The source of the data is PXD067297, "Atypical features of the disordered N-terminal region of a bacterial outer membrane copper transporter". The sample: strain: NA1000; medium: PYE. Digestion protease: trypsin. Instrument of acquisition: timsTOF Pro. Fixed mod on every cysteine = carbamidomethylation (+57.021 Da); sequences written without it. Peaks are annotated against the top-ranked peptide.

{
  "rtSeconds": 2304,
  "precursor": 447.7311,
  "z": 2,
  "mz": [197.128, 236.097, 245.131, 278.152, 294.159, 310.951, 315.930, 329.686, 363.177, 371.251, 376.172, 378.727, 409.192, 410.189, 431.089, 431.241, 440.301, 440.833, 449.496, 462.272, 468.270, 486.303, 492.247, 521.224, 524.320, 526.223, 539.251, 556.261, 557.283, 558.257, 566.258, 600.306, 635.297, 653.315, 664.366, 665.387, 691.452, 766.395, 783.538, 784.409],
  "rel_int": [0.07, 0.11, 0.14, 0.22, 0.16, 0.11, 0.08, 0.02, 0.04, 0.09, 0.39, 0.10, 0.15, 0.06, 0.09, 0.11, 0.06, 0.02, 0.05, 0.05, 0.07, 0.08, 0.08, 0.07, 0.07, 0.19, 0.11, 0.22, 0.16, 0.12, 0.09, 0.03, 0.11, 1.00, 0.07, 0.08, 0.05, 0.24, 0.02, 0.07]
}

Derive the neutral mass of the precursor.
(m/z − 1.00728) × 2 = 893.448 Da.

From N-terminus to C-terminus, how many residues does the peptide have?
Number of residues: 7.

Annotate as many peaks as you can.
ion	m/z
y2	278.152
y3	409.192
y4	556.261
y5	653.315
y6	766.395

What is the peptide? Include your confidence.
QLPFMMK
Chance of being right: 0.99

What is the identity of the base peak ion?
Peak at m/z 653.315, assigned y5: the last 5 residues (PFMMK), charge 1+.

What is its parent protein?
Inner membrane-spanning protein YciB (yciB, Q9A288), residues 164 to 170.

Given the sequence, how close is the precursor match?
Taking 447.7324 as the calculated m/z, the error equals -3.0 ppm.

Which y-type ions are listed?
y2, y3, y4, y5 and y6.